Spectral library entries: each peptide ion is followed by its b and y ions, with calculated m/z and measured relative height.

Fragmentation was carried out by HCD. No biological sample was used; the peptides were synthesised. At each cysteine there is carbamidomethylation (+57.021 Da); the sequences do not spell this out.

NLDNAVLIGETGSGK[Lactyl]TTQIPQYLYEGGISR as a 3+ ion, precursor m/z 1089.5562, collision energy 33
175.119	11	y1
228.134	8	b2
262.151	3	y2
343.161	3	b3
432.257	3	y4
457.204	2	b4
489.278	11	y5
528.241	11	b5
618.321	6	y6
627.310	6	b6
641.825	11	y11^2
740.394	5	b7
781.384	14	y7
853.478	5	b8
894.468	12	y8
936.471	5	b18^2
1057.531	15	y9
1185.590	2	y10
1207.595	1	y22^2
1282.643	100	y11
1284.643	22	b13
1395.727	9	y12
1523.785	4	y13
1624.833	3	y14
1725.881	3	y15

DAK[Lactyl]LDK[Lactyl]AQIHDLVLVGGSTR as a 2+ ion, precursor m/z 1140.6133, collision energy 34
175.119	47	y1
387.187	100	b3
420.220	12	y4
477.242	72	y5
500.271	16	b4
576.310	25	y6
577.320	9	y11^2
615.298	16	b5
689.394	61	y7
788.462	14	y8
815.415	16	b6
833.468	17	y15^2
886.452	10	b7
901.547	60	y9
1016.573	42	y10
1153.632	83	y11
1264.653	11	b10
1266.716	35	y12
1394.775	39	y13
1465.812	49	y14
1665.928	11	y15
1780.955	16	y16

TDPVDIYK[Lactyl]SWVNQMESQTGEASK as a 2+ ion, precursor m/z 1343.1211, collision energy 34
147.113	11	y1
217.082	7	b2
234.145	26	y2
305.182	39	y3
314.135	23	b3
413.203	17	b4
434.225	8	y4
491.246	55	y5
528.230	43	b5
592.294	88	y6
641.314	80	b6
720.352	25	y7
804.377	31	b7
807.384	100	y8
936.427	50	y9
1004.494	16	b8
1067.467	49	y10
1091.526	12	b9
1195.526	21	y11
1309.569	84	y12
1408.637	46	y13
1594.717	24	y14
1681.749	49	y15
1881.865	14	y16

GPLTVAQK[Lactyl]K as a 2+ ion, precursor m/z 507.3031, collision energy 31
147.113	100	y1
155.081	35	b2
268.166	10	b3
347.229	9	y2
369.213	5	b4
468.282	15	b5
475.287	5	y3
478.792	4	y8^2
539.319	1	b6
546.325	34	y4
645.393	15	y5
746.441	25	y6
859.525	6	y7

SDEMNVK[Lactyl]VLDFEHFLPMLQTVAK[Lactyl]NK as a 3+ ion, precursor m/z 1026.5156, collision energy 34
131.081	2	y2^2
147.113	4	y1
203.066	67	b2
261.156	37	y2
332.109	87	b3
461.272	34	y3
463.149	10	b4
532.309	51	y4
577.192	12	b5
601.334	3	y10^2
631.377	14	y5
676.261	28	b6
732.425	26	y6
799.940	5	y13^2
860.484	12	y7
876.377	5	b7
937.995	1	y15^2
973.568	10	y8
995.509	2	y16^2
1052.051	3	y17^2
1088.529	16	b9
1101.585	6	y18^2
1104.608	4	y9
1201.643	100	y19^2
1201.661	100	y10
1251.177	2	y20^2
1308.199	2	y21^2
1314.745	19	y11
1461.813	11	y12
1598.872	8	y13
1727.915	4	y14
1874.983	2	y15

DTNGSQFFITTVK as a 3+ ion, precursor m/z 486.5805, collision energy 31
147.113	57	y1
217.082	24	b2
224.642	2	y4^2
246.181	26	y2
331.125	6	b3
347.229	35	y3
354.718	6	y6^2
388.146	28	b4
428.252	5	y7^2
448.277	100	y4
475.178	28	b5
492.282	3	y8^2
561.361	97	y5
603.237	10	b6
708.429	70	y6
750.305	21	b7
855.497	38	y7
983.556	1	y8
1010.458	3	b9
1070.588	3	y9